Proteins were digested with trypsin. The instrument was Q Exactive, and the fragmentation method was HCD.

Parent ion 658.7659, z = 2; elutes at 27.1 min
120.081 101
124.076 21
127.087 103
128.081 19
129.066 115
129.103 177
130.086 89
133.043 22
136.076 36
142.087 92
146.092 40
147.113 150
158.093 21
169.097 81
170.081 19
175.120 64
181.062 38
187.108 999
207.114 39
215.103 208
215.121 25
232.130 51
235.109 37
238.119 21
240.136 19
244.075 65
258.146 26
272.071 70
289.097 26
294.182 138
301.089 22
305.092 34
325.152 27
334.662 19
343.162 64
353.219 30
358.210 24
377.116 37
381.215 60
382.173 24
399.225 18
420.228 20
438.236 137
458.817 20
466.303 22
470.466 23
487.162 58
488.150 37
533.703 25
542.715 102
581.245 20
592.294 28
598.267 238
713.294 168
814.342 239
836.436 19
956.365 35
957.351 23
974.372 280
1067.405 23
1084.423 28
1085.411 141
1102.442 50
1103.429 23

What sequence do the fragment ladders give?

The 2+ precursor at m/z 658.7659 corresponds to a neutral mass of 1315.517 Da.

With water plus a proton (19.018) as the starting point, the y ladder from the C-terminus reads:
y1 147.113: +128.095 = K
y2 294.182: +147.069 = F
y3 381.215: +87.033 = S
y4 438.236: +57.021 = G
y5 598.267: +160.031 = C(+57.02)
y6 713.294: +115.027 = D
y7 814.342: +101.048 = T
y8 974.372: +160.030 = C(+57.02)
y9 1102.442: +128.070 = Q
Subtracting the last y ion from MH+: 214.08 = perhaps D + V (order unknown)

From a start of one proton (1.007), the b ions read from the N-terminal end:
b2 215.103: +214.096 = perhaps D + V (order unknown)
b3 343.162: +128.059 = Q

Putting the steps together: [214.096]QC(+57.02)TDC(+57.02)GSFK. This is not a full sequence.

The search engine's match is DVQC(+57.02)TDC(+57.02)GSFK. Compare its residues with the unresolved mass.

214.096: DV, 214.095 by calculation
The peptide's calculated mass is 1315.517 Da.

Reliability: near certain
Peak assignments: 187.11 is a2, 974.37 is y8, 814.34 is y7, 598.27 is y5, 215.10 is b2, 129.10 is y1-H2O, 713.29 is y6, 147.11 is y1, 1085.41 is y9-NH3, 294.18 is y2, 438.24 is y4, 542.72 is y9-H2O 2+, 120.08 is Imm-F, 130.09 is y1-NH3, 343.16 is b3, 381.22 is y3, 1102.44 is y9, 207.11 is internal SF-CO, 235.11 is internal SF, 377.12 is internal C(+57.02)TD, 956.37 is y8-H2O, 305.09 is internal C(+57.02)GS, 1084.42 is y9-H2O, 325.15 is b3-H2O, 289.10 is internal QC(+57.02), 957.35 is y8-NH3, 133.04 is Imm-C(cam), 581.25 is y5-NH3, 420.23 is y4-H2O